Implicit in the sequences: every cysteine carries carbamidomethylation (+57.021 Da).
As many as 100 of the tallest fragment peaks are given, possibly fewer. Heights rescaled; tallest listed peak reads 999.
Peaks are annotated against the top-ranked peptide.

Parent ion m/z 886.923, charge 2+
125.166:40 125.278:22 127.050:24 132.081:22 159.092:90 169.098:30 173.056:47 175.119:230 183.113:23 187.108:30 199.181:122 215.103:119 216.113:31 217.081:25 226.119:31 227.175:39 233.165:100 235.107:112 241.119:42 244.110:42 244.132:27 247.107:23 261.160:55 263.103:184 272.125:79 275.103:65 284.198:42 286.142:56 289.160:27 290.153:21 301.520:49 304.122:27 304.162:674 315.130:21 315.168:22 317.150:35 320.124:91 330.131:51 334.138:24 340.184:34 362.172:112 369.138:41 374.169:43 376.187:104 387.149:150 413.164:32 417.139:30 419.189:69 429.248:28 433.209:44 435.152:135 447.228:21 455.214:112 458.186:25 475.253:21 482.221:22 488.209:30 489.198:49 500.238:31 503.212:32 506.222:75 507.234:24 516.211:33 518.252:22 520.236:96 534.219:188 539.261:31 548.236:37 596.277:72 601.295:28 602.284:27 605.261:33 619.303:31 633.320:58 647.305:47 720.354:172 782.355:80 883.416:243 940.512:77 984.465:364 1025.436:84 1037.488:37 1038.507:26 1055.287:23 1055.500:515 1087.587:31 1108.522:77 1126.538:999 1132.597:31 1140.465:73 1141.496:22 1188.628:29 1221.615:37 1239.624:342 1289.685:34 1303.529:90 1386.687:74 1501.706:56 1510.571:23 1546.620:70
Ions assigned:
  173.056 b2
  175.119 y1
  187.108 int(DV-CO)
  215.103 int(DV)
  217.081 int(TD)
  233.165 int(FI-CO)
  235.107 int(DF-CO)
  244.132 a3
  261.160 int(FI)
  263.103 int(DF)
  272.125 b3
  304.162 y2
  330.131 int(DVD)
  362.172 int(VDF)
  369.138 b4-H2O
  376.187 int(DFI)
  387.149 b4
  419.189 y3
  475.253 int(VDFI)
  503.212 y4-NH3
  506.222 a5
  516.211 b5-H2O
  520.236 y4
  534.219 b5
  633.320 y5
  647.305 b6
  720.354 y6
  883.416 y7
  984.465 y8
  1037.488 y9-H2O
  1055.500 y9
  1108.522 y10-H2O
  1126.538 y10
  1221.615 y11-H2O
  1239.624 y11
  1386.687 y12
  1501.706 y13
Best hit: GDVDFIAATYSITDER - 0.99
Mods: none
Chemical formula: C77H117N19O29
Theoretical neutral mass: 1771.8265 Da
Explained intensity: 68%
Protein: Glutamate ABC transporter substrate-binding protein (OGH68_27325, A0ABY6ICR7)
Looks chimeric with: ILGWYDNEWGYSNR (2+), giving b2 227.175, b3 284.198, y2 289.160, y4 539.261, y5 596.277, y6 782.355, y9 1140.465, y10 1303.529

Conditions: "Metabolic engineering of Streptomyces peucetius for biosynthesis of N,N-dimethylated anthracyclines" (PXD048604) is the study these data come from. Species of origin: Streptomyces peucetius subsp. caesius. Enzyme: trypsin. MS/MS on Q Exactive HF, fragmentation by HCD.